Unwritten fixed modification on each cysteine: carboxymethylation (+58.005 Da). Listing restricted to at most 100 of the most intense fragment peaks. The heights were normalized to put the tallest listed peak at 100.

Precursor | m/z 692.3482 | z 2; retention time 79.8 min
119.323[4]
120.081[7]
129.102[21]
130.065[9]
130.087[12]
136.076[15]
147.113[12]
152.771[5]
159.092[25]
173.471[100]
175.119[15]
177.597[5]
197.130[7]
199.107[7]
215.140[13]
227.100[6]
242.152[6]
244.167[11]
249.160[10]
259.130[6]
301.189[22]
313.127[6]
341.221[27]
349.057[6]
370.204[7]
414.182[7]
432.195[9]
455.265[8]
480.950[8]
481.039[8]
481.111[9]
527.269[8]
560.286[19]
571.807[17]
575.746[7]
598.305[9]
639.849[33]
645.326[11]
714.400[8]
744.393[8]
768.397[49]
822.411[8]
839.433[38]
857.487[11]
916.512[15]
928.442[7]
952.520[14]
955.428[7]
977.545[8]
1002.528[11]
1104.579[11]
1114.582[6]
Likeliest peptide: GSWTLAPTDNPPK (very strong, 99%)
Modifications: none
Mass error: -0.9 ppm
Bonds covered: 7 of 12
Measured neutral mass: 1382.682 Da
Peak annotations:
ion	m/z
y1-H2O	129.102
y1-NH3	130.087
y1	147.113
W immonium	159.092
y2	244.167
b3-H2O	313.127
y3	341.221
b4-H2O	414.182
b4	432.195
y4	455.265
b5-H2O	527.269
b6-H2O	598.305
y7	768.397
y8-NH3	822.411
y8	839.433
y9	952.520

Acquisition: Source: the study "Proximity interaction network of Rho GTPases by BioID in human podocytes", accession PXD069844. Source species: Homo sapiens. Recorded for this sample: material: immortalized podocytes, streptavidin pulldown; treatment: BioID bait Cdc42; genotype: wild type. Proteolysis was carried out with trypsin. Note that the instrument was Orbitrap Fusion.